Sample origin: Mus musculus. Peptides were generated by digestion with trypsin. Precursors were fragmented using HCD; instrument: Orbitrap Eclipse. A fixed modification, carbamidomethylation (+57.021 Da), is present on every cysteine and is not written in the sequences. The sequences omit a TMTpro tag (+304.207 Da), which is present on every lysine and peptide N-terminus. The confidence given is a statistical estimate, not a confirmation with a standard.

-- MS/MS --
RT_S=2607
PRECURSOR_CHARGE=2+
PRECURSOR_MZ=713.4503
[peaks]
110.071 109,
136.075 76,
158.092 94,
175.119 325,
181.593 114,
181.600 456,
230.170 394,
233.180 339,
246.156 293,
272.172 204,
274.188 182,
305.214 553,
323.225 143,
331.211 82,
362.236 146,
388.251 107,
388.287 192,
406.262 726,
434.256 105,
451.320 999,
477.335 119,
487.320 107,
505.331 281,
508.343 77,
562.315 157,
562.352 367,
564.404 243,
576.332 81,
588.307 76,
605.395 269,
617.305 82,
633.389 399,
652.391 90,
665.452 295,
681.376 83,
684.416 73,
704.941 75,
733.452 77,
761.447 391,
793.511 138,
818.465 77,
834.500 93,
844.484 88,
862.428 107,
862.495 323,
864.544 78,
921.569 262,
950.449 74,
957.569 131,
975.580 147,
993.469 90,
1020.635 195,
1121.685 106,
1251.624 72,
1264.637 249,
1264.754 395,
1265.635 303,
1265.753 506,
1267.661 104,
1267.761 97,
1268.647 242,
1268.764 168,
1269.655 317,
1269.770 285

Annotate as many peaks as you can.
[(451.320, "y1 +K"), (564.404, "y2 +L"), (665.452, "y3 +T"), (793.511, "y4 +Q"), (864.544, "y5 +A"), (921.569, "y6 +G"), (1020.635, "y7 +V"), (406.262, "b1 +T"), (505.331, "b2 +V"), (562.352, "b3 +G"), (633.389, "b4 +A"), (761.447, "b5 +Q"), (862.495, "b6 +T"), (975.580, "b7 +L"), (388.251, "y4-H2O^2"), (487.320, "b2-H2O"), (844.484, "b6-H2O"), (957.569, "b7-H2O"), (477.335, "a2"), (605.395, "a4"), (733.452, "a5"), (834.500, "a6"), (704.941, "prec-NH3^2"), (305.214, "tag ion")]

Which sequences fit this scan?
TVGAQTLK
Posterior probability: 99%

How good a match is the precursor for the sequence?
The theoretical m/z is 713.4497, which gives an error of +0.9 ppm.

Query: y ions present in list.
y1, y2, y3, y4, y5, y6 and y7.